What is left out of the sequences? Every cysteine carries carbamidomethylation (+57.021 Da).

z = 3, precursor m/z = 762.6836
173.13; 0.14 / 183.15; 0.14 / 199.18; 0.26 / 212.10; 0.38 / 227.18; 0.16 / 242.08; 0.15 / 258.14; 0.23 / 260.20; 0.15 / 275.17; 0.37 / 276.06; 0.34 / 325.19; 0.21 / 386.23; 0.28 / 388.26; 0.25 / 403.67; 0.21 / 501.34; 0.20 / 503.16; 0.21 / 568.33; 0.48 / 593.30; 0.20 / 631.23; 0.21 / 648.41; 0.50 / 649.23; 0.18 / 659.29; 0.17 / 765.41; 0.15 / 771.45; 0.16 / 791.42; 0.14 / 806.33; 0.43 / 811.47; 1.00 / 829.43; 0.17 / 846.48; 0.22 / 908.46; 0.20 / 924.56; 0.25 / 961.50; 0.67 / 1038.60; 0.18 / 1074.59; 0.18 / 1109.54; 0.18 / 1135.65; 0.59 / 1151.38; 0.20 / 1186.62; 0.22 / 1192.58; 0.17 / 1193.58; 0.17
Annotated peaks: 275.17 y2+ +QK; 388.26 y3+ +I; 501.34 y4+ +L; 648.41 y5+ +F; 811.47 y6+ +Y; 924.56 y7+ +I; 1038.60 y8+ +N; 1135.65 y9+ +P; 568.33 y9++; 276.06 b2+ +DC; 649.23 b7+; 1151.38 b12+; 258.14 y2-NH3+; 199.18 internal LI-CO; 212.10 internal PN; 227.18 internal LI; 325.19 internal PNI
Best hit: DCGSTGAGTDNDPNIYFLIQK
Estimated confidence: 0.99
Chemical formula: C97H148N26O36S | Mass error: +0.8 ppm | Bond coverage: 10 of 20 | Protein match: BEN domain-containing protein 3 (BEND3, Q5T5X7) | Position in protein: 178-198 | Measured neutral mass: 2285.029 Da | Residues the ladder does not order: D1-C2, G3-A7, G8-D12, Q20-K21

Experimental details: The sample was obtained from Homo sapiens. Sample details: strain: U2OS; treatment: hydroxyurea; time: 2 h; extract: His10-SUMO-2 conjugate purification (denaturing). Proteolytic enzyme: trypsin. Fragmentation was done with HCD.